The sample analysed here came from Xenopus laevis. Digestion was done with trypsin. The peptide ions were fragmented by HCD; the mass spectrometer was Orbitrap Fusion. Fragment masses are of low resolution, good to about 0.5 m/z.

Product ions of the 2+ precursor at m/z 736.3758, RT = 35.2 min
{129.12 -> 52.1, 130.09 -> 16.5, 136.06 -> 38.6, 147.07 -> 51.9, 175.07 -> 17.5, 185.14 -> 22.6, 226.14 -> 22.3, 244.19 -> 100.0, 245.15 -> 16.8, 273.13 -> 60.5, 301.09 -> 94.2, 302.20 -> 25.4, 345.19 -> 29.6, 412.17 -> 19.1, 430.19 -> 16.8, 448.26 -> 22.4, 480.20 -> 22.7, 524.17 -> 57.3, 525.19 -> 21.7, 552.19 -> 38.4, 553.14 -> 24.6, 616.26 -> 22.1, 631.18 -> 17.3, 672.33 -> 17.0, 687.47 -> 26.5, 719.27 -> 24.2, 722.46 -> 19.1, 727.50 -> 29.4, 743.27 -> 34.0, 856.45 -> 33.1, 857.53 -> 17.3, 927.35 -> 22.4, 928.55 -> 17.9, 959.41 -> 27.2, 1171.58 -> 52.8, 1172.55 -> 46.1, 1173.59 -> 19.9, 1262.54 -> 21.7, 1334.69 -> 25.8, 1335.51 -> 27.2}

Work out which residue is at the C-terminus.
Lysine (K)

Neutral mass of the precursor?
Multiplying (m/z − 1.00728) by 2 gives a neutral mass of 1470.737 Da.

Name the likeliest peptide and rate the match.
HYEEALLAAETPK
Confidence in the match: 99%
Close rivals: none

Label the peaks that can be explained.
129.12 y1-H2O, 136.06 imm Y, 147.07 y1, 226.14 y2-H2O, 244.19 y2, 273.13 a2, 301.09 b2, 345.19 y3, 412.17 b3-H2O, 430.19 b3, 448.26 y9-H2O 2+, 616.26 y6, 727.50 prec-H2O 2+, 743.27 b6, 856.45 b7, 857.53 b7 isotope, 927.35 b8, 1171.58 y11, 1172.55 y11 isotope, 1334.69 y12, 1335.51 y12 isotope

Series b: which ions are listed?
b2, b3, b6, b7 and b8.

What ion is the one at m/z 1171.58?
The m/z 1171.58 peak is y11, meaning the last 11 residues (EEALLAAETPK), charge 1+.

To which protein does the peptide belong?
Spliceosome associated factor 3, U4/U6 recycling protein (sart3.L, A0A974I575), residues 272 to 284; number of other genes with the same peptide: 1.

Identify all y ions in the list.
y1, y2, y3, y6, y11 and y12.